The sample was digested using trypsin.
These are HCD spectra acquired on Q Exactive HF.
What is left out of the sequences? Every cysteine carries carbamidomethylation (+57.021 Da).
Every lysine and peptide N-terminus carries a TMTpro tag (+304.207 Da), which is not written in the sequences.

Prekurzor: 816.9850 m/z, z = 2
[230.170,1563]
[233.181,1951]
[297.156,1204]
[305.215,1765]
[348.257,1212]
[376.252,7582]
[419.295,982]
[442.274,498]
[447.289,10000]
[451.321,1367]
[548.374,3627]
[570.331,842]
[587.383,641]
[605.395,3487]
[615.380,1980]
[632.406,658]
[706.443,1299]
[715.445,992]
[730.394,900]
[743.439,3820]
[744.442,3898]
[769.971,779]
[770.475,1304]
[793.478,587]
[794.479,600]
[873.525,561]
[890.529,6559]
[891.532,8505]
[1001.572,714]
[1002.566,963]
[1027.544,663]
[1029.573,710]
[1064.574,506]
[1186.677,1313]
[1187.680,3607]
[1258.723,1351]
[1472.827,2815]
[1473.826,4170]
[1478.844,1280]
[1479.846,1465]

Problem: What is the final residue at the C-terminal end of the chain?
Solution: It is lysine (K).

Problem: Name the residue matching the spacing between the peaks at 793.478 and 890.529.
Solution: It works out to 97.051, which fits proline (P) (residue mass 97.053).

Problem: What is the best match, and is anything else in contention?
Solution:
- AAPAQPSTGPK (99%)

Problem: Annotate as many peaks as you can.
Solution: b(2) 447.289, b(1) 376.252, y(6) 890.529, b(5) 743.439, y(2) 548.374, y(3) 605.395, b(4) 615.380, tag ion 305.215, y(1) 451.321, y(9) 1186.677, y(4) 706.443, a(1) 348.257, PAQ internal 297.156, a(5) 715.445, a(2) 419.295, y(3)-H2O 587.383, y(5) iso1 794.479, y(5) 793.478

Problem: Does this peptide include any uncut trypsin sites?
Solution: Missed sites: 0.

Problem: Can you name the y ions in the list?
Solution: y1, y2, y3, y4, y5, y6 and y9.

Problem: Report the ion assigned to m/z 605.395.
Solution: mz=605.395; ion=y(3); description=the last 3 residues (GPK), charge 1+